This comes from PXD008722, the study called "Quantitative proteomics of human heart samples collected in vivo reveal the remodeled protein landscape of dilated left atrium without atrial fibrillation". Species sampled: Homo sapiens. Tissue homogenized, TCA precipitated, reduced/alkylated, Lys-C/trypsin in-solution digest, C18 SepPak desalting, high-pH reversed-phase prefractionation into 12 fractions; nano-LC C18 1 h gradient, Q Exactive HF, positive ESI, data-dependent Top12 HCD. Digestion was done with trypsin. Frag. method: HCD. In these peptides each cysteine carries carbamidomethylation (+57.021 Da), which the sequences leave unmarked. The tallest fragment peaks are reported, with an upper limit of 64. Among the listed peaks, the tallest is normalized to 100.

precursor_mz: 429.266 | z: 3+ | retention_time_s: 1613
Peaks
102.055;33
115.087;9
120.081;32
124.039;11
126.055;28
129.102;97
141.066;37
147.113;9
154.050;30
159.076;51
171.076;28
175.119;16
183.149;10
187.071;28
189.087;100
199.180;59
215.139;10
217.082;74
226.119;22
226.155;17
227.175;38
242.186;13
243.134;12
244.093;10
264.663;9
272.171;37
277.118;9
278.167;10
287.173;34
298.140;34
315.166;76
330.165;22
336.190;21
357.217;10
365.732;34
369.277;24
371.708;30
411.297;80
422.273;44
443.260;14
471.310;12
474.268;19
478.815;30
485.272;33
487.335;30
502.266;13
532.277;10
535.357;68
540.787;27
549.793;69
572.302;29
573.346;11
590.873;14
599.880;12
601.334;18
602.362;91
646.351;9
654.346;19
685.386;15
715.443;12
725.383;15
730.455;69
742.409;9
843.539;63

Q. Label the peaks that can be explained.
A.
147.113	y1 +K
487.335	y4 +ALR
602.362	y5 +D
730.455	y6 +K
365.732	y6^2
843.539	y7 +I
422.273	y7^2
478.815	y8^2 +I
535.357	y9^2 +L
599.880	y10^2 +E
217.082	b2 +SE
330.165	b3 +L
129.102	y1-H2O
357.217	y6-NH3^2
590.873	y10-H2O^2
189.087	a2
315.166	int. KDA
102.055	E immonium

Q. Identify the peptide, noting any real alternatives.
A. SELIIKDALRK (high, 99%)

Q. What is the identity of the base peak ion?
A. m/z 189.087 is due to a2, that is, the first 2 residues (SE), charge 1+, minus CO.

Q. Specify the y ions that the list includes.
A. y1, y4, y5, y6, y7, y8, y9 and y10.

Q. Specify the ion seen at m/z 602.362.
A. The peak at m/z 602.362 comes from y5, that is, the last 5 residues (DALRK), charge 1+.

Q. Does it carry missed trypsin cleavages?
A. The peptide has 2, after K6 and R10.